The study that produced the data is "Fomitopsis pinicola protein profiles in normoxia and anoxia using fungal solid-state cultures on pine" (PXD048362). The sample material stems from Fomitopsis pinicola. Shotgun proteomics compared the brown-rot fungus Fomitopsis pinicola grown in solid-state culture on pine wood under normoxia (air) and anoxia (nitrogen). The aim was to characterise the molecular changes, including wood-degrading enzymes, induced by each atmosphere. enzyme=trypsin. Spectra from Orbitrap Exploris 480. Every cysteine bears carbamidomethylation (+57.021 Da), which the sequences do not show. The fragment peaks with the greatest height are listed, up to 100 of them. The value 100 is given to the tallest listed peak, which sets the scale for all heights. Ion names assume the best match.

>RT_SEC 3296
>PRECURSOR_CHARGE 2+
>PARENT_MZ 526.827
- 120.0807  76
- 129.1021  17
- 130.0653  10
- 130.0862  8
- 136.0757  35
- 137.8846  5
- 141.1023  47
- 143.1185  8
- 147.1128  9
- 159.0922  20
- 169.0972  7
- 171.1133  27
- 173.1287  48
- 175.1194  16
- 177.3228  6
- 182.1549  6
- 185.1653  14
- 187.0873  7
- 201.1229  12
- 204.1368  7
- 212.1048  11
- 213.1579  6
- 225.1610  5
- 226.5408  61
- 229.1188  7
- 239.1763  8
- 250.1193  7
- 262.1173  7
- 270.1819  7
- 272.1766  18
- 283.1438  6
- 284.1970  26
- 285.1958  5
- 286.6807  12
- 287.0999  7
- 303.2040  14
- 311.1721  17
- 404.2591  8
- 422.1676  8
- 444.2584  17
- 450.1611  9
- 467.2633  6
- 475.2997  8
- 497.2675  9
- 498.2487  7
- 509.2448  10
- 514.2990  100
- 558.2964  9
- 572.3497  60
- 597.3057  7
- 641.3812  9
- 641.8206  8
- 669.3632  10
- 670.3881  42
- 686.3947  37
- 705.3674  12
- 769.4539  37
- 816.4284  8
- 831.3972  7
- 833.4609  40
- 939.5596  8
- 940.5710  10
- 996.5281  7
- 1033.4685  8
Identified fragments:
147.1128  y(1) +K
204.1368  y(2) +G
303.2040  y(3) +V
514.2990  y(5) +PN
670.3881  y(7) +GV
769.4539  y(8) +V
939.5596  y(10) +GI
171.1133  b(2) +IG
284.1970  b(3) +I
129.1021  y(1)-H2O
130.0862  y(1)-NH3
497.2675  y(5)-NH3
143.1185  a(2)
270.1819  internal-GIV
311.1721  internal-VPN
Best candidate: IGIVGVPNVGK
Estimated probability: 0.99
Competing matches: n/a
Formula: C48H85N13O13; Theoretical neutral mass: 1051.6390 Da; Intensity explained: 30%; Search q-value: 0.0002; Observed mass: 1051.639 Da; Residues the ladder does not order: G5-V6, P7-N8